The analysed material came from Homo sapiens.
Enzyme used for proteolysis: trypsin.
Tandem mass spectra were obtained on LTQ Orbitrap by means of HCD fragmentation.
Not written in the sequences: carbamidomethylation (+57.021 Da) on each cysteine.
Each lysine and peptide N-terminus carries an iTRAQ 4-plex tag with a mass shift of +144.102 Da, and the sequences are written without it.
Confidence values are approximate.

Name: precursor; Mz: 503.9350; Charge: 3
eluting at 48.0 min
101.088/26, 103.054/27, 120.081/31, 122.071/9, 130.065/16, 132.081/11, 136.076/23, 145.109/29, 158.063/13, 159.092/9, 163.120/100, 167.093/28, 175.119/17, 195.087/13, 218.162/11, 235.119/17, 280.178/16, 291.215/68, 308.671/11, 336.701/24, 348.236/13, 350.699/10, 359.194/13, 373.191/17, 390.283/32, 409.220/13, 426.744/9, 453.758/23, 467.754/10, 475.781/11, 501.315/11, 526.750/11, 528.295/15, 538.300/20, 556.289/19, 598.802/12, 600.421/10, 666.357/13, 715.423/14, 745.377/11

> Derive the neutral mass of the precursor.
1508.783 Da [(m/z − 1.00728) × 3].

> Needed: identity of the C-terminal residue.
Arginine, R.

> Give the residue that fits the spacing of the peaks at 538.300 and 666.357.
The spacing of 128.057 matches glutamine (Q), whose residue mass is 128.059.

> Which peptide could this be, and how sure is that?
RWEEVQSYIR
Assignment confidence: high

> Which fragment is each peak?
m/z 136.08: Y immonium
m/z 145.11: whole tag
m/z 159.09: W immonium
m/z 175.12: y1
m/z 308.67: b3^2
m/z 373.19: b4^2
m/z 538.30: y4
m/z 666.36: y5
m/z 745.38: b4

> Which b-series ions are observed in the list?
b3 and b4.